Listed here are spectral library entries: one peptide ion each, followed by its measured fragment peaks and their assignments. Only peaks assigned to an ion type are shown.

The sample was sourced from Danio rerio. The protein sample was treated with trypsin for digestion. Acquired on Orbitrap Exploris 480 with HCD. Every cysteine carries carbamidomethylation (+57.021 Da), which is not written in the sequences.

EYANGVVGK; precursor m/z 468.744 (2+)
[129.102,39] (y1-H2O)
[136.076,100] (imm. Y)
[147.113,29] (y1)
[186.123,15] (y2-H2O)
[204.135,97] (y2)
[265.119,100] (a2)
[271.142,16] (int NGV)
[275.103,20] (b2-H2O)
[293.114,13] (b2)
[303.203,85] (y3)
[459.293,47] (y5)
[517.204,39] (b5-H2O)
[556.308,20] (y6-NH3)
[573.337,59] (y6)
[627.350,31] (y7-NH3)
[644.374,92] (y7)
Confidence in the match: 99%

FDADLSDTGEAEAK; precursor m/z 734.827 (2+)
[120.081,87] (imm. F)
[129.103,10] (y1-H2O)
[147.113,8] (y1)
[201.124,22] (y2-NH3)
[218.151,20] (y2)
[229.120,19] (int DL)
[235.108,40] (a2)
[263.103,88] (b2)
[302.099,24] (int DAD)
[334.141,15] (b3)
[347.193,10] (y3)
[418.229,22] (y4)
[449.167,58] (b4)
[604.293,19] (y6)
[705.341,44] (y7)
[820.375,33] (y8)
[907.402,100] (y9)
[1020.483,26] (y10)
[1135.511,36] (y11)
[1206.553,33] (y12)
[1321.581,13] (y13)
Confidence in the match: 99%

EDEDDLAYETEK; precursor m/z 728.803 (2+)
[129.103,32] (y1-H2O)
[147.113,32] (y1)
[217.084,18] (a2)
[227.067,37] (b2-H2O)
[245.078,28] (b2)
[356.111,21] (b3-H2O)
[377.203,39] (y3)
[506.244,23] (y4)
[586.164,42] (b5-H2O)
[669.312,82] (y5)
[740.349,100] (y6)
[853.431,33] (y7)
[968.460,27] (y8)
[1083.489,31] (y9)
Confidence in the match: 99%

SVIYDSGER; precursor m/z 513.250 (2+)
[136.076,14] (imm. Y)
[159.113,94] (a2)
[175.119,12] (y1)
[187.108,44] (b2)
[249.160,14] (int IY-CO)
[277.155,4] (int IY)
[300.193,6] (b3)
[361.183,3] (y3)
[431.190,3] (y4-NH3)
[448.216,48] (y4)
[546.214,3] (y5-NH3)
[563.242,49] (y5)
[726.306,100] (y6)
[839.389,81] (y7)
Confidence in the match: 99%